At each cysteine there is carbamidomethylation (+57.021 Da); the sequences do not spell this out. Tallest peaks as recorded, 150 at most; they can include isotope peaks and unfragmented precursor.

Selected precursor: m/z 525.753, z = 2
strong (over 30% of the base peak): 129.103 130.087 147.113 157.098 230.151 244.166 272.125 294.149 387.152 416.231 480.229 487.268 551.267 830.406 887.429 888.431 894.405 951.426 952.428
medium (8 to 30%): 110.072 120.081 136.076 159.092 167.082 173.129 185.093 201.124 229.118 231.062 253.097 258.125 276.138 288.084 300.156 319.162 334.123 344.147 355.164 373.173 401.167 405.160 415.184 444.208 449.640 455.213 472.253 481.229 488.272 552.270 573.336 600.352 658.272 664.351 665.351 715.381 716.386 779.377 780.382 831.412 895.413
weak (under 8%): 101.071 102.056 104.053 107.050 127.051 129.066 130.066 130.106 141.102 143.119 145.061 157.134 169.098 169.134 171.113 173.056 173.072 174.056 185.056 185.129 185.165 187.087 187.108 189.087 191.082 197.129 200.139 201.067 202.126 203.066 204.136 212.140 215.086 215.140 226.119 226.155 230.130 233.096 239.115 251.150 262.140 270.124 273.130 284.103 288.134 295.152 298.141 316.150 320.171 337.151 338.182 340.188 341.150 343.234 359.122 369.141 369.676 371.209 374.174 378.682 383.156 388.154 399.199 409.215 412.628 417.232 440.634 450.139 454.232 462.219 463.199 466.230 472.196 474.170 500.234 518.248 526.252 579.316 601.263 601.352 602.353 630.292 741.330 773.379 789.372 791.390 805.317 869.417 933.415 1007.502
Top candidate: VGDDIAWM(ox)K (99%)
Formula: C46H71N11O15S; Calculated mass: 1049.4852 Da; Cleavages seen: 8 of 8; Source protein: Phosphoenolpyruvate carboxykinase, cytosolic [GTP] (PCK1, P35558); Organism: Homo sapiens; Order not shown by the fragments: none
Annotation:
  104.053 Imm-M
  129.103 a2
  130.087 y1-NH3
  130.106 a2 M+1
  145.061 int(GD-CO)
  147.113 y1
  157.098 b2
  157.134 int(IA-CO)
  159.092 Imm-W
  173.056 int(GD)
  185.129 int(IA)
  201.124 int(DI-CO)
  202.126 int(DI-CO) M+1
  203.066 int(DD-CO)
  229.118 int(DI)
  230.130 int(AW-CO)
  230.151 y2-CH4SO
  231.062 int(DD)
  258.125 int(AW)
  272.125 b3
  273.130 b3 M+1
  276.138 y4 2+
  288.084 int(GDD)
  294.149 y2
  295.152 y2 M+1
  300.156 int(DIA)
  334.123 int(WM(ox))
  344.147 int(DDI)
  369.141 b4-H2O
  371.209 int(IAW)
  387.152 b4
  388.154 b4 M+1
  401.167 int(GDDI)
  405.160 int(AWM(ox))
  415.184 int(DDIA)
  416.231 y3-CH4SO
  417.232 y3-CH4SO M+1
  462.219 y3-H2O
  463.199 y3-NH3
  480.229 y3
  481.229 y3 M+1
  487.268 y4-CH4SO
  488.272 y4-CH4SO M+1
  500.234 b5
  518.248 int(IAWM(ox))
  551.267 y4
  552.270 y4 M+1
  600.352 y5-CH4SO
  601.352 y5-CH4SO M+1
  602.353 y5-CH4SO M+2
  664.351 y5
  665.351 y5 M+1
  715.381 y6-CH4SO
  716.386 y6-CH4SO M+1
  779.377 y6
  780.382 y6 M+1
  830.406 y7-CH4SO
  831.412 y7-CH4SO M+1
  887.429 y8-CH4SO
  888.431 y8-CH4SO M+1
  894.405 y7
  895.413 y7 M+1
  933.415 y8-H2O
  951.426 y8
  952.428 y8 M+1

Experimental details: The sample originates from Homo sapiens. Sample conditions: method: Q Exactive, LC-MS/MS. Fragmentation: HCD.